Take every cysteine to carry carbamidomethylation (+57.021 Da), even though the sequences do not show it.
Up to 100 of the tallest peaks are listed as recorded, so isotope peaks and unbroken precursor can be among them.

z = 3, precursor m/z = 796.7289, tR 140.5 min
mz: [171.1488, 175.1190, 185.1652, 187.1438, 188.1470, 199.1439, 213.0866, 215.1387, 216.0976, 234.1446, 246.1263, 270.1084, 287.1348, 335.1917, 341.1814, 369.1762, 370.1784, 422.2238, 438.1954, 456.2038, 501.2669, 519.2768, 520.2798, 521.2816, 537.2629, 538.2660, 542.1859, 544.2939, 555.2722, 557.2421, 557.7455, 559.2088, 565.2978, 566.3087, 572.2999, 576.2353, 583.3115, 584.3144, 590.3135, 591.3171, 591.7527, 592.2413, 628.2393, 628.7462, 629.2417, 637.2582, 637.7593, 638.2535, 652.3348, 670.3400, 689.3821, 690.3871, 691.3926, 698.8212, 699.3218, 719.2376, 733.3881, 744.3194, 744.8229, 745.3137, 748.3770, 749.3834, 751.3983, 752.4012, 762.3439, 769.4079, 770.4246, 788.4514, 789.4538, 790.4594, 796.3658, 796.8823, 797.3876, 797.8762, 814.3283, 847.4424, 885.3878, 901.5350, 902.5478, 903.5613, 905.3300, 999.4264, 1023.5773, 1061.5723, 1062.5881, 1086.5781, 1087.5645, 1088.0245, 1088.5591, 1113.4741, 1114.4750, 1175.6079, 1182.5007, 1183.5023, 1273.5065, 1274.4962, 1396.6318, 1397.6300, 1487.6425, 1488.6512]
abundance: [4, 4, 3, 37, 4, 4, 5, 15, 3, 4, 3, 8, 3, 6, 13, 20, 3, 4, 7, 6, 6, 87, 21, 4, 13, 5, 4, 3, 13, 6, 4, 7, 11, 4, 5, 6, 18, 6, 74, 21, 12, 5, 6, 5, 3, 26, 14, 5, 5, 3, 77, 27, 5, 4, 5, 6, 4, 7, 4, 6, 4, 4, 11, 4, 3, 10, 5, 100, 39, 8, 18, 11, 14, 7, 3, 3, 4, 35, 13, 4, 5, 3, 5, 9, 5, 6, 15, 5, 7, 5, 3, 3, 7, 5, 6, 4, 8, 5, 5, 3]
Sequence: TLPDGVSVSQDNNCIVVAPSTSK - 99%
PTMs: only the fixed ones
Formula: C99H166N28O38S
Calculated mass: 2387.1639 Da
Error: +0.4 ppm
Cleavages seen: 14 of 22
Precursor neutral mass: 2387.165 Da
Peaks accounted for: y2 +SK = 234.1446, y3 +T = 335.1917, y4 +S = 422.2238, y5 +P = 519.2768, y6 +A = 590.3135, y7 +V = 689.3821, y8 +V = 788.4514, y9 +I = 901.5350, y10 +C = 1061.5723, y11 +N = 1175.6079, b2 +TL = 215.1387, b6 = 583.3115, b7 +S = 670.3400, b8 +V = 769.4079, b14 = 1487.6425, y5-H2O = 501.2669, y6-H2O = 572.2999, b6-H2O = 565.2978, b7-H2O = 652.3348, b8-H2O = 751.3983, a2 = 187.1438, int(VV-CO) = 171.1488, int(VV) = 199.1439, int(PD) = 213.0866, int(SQ) = 216.0976, int(PDG) = 270.1084, int(PDGV) = 369.1762, a2 isotope = 188.1470, int(PDGV) isotope = 370.1784, y5 isotope = 520.2798, y5 2nd isotope = 521.2816, b6 isotope = 584.3144, y6 isotope = 591.3171, y7 isotope = 690.3871, y7 2nd isotope = 691.3926, b8-H2O isotope = 752.4012, y8 isotope = 789.4538, y8 2nd isotope = 790.4594, b14 isotope = 1488.6512

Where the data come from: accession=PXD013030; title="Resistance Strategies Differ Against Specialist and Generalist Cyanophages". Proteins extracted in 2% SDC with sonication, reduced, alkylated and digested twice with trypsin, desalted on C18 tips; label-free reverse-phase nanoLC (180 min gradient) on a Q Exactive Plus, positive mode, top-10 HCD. The sample: organism: Synechococcus; treatment: cyanophage infection. enzyme=trypsin. Fragmentation: HCD.